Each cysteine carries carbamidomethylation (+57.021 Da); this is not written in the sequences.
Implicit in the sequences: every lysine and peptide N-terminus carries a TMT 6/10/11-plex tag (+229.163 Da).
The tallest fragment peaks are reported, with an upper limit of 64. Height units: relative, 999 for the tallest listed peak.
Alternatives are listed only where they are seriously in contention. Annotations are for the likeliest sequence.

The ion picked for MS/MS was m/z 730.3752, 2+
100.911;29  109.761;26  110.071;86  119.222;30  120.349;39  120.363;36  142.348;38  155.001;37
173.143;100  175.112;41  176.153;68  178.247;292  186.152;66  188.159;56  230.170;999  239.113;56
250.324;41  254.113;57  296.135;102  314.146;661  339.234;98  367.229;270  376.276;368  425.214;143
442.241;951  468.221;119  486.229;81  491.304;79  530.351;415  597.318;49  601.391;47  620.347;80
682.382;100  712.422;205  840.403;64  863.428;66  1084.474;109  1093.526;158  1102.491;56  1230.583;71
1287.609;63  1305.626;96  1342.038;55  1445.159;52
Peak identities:
imm H: 110.071
tag ion: 230.170
a1: 339.234
b1: 367.229
y1: 376.276
y2: 491.304
b3: 597.318
y3: 620.347
b5: 840.403
y5: 863.428
b7: 1084.474
y7: 1093.526
Possible identities:
#1 HTENEEDK - near certain, 99%
Modifications: only the fixed ones
Molecular formula: C55[13C]8H100N14[15N]2O23
Error: +0.1 ppm
Backbone bonds with an ion: 5 of 7
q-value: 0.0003
Source protein: Bifunctional coenzyme A synthase (COASY, Q13057)
Position in protein: 323-330
Organism: Homo sapiens
Precursor neutral mass: 1458.736 Da
Order not shown by the fragments: T2-E3, N4-E5

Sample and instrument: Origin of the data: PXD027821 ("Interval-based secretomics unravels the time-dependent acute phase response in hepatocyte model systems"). Organism(s): Homo sapiens. Digestion was done with trypsin. The experiment used Q Exactive as its mass spectrometer.